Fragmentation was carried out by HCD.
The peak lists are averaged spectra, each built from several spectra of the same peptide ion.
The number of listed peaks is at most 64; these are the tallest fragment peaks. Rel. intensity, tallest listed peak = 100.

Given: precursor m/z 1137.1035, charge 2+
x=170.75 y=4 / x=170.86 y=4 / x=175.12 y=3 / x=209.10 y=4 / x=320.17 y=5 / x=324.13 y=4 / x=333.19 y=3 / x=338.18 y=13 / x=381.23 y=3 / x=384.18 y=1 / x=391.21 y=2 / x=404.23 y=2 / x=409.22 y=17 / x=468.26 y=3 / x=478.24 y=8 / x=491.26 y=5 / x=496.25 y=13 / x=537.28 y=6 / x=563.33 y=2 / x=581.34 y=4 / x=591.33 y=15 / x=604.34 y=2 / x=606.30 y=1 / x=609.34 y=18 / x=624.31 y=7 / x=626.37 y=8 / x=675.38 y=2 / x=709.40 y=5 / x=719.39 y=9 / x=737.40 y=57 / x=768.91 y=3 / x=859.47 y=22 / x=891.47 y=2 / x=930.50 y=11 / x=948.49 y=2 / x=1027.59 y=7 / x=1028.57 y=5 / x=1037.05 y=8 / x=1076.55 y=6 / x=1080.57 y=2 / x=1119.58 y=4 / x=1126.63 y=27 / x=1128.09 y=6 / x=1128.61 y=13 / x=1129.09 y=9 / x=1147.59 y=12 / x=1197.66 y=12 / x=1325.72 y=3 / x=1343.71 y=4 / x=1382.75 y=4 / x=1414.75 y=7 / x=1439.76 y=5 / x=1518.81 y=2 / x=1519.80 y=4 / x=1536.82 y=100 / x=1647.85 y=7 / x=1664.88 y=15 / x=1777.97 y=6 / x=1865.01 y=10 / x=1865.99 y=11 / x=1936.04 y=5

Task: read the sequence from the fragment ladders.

A neutral mass of 2272.192 Da follows from the precursor at m/z 1137.1035 with charge 2+.

y series read C-terminus first; origin at water plus a proton (19.018):
y1 175.12: +156.10 = R
y3 333.19: +158.07 = a gap that could be A + S, or G + T
y4 404.23: +71.04 = A
y5 491.26: +87.03 = S
y6 604.34: +113.08 = L/I
y7 675.38: +71.04 = A
y9 859.47: +184.09 = a gap that could be P + S
y10 930.50: +71.03 = A
y12 1126.63: +196.13 = a gap that could be P + V
y13 1197.66: +71.03 = A
y14 1325.72: +128.06 = Q
y15 1382.75: +57.03 = G
y16 1439.76: +57.01 = G
y17 1536.82: +97.06 = P
y18 1664.88: +128.06 = Q
y19 1777.97: +113.09 = L/I
y20 1865.01: +87.04 = S
y21 1936.04: +71.03 = A
Between the last y ion and the whole peptide (MH+): 337.16 = a stretch that the mass alone does not identify

b ions, from the N-terminus, starting at a proton (1.007):
b(n) 338.18: +337.17 = a stretch that the mass alone does not identify
b(n) 409.22: +71.04 = A
b(n) 496.25: +87.03 = S
b(n) 609.34: +113.09 = L/I
b(n) 737.40: +128.06 = Q
b(n) 891.47: +154.07 = a gap that could be G + P
b(n) 948.49: +57.02 = G
b(n) 1076.55: +128.06 = Q
b(n) 1147.59: +71.04 = A
b(n) 1343.71: +196.12 = a gap that could be P + V
b(n) 1414.75: +71.04 = A

Partial sequence: [337.17]ASLQPGGQA[196.12]A[184.09]ALSA[158.07]R. Each L may be isoleucine.

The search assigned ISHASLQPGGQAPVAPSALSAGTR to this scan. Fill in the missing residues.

337.17 Da is ISH, whose residues add up to 337.175.
196.12 Da is PV, whose residues add up to 196.121.
184.09 Da is PS, whose residues add up to 184.085.
158.07 Da is GT, whose residues add up to 158.069.
Whole peptide: calculated 2272.192 Da, measured 2272.192.

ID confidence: confident
Fragment assignments:
y1	175.12
HA internal	209.10
b3-H2O	320.17
y3	333.19
b3	338.18
a4	381.23
b4-H2O	391.21
y4	404.23
b4	409.22
a5	468.26
b5-H2O	478.24
y5	491.26
b5	496.25
a6	581.34
b6-H2O	591.33
y6	604.34
b6	609.34
y7	675.38
a7	709.40
b7-H2O	719.39
b7	737.40
y17++	768.91
y9	859.47
b9	891.47
y10	930.50
b10	948.49
y22++	1037.05
b11	1076.55
y23++	1080.57
a12	1119.58
y12	1126.63
prec-H2O++	1128.09
prec-H2O++ M+1	1128.61
prec-H2O++ M+2	1129.09
b12	1147.59
y13	1197.66
y14	1325.72
b14	1343.71
y15	1382.75
b15	1414.75
y16	1439.76
y17-H2O	1518.81
y17-NH3	1519.80
y17	1536.82
y18-NH3	1647.85
y18	1664.88
y19	1777.97
y20	1865.01
y20 M+1	1865.99
y21	1936.04